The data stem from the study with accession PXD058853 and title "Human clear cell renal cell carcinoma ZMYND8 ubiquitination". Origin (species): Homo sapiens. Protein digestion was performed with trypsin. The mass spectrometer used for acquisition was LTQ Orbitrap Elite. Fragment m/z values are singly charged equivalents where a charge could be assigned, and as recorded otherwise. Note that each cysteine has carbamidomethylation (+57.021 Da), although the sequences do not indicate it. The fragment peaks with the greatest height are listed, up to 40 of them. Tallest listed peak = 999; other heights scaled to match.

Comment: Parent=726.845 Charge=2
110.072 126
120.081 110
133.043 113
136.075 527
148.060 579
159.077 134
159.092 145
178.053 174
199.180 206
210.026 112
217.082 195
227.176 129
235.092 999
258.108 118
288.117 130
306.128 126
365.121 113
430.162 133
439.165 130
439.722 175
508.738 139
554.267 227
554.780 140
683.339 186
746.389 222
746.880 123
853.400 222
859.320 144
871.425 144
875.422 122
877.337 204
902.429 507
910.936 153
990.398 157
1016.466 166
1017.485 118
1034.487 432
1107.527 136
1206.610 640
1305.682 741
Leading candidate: ILGQEGDASYLASE (probable, 90%)
Mods: none | Molecular formula: C62H97N15O25 | Explained intensity: 44% | Backbone bonds with an ion: 6 of 13 | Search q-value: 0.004 | Organism: Homo sapiens | Precursor neutral mass: 1451.675 Da | Cleavage: one end was not made by the enzyme
Assigned peaks: 136.075 is Y immonium; 148.060 is y_1; 159.077 is internal-AS; 199.180 is a_2; 217.082 is y_2-H2O; 227.176 is b_2; 235.092 is y_2; 258.108 is internal-QE; 288.117 is y_3-H2O; 306.128 is y_3; 853.400 is b_9-H2O; 871.425 is b_9; 1016.466 is b_10-H2O; 1034.487 is b_10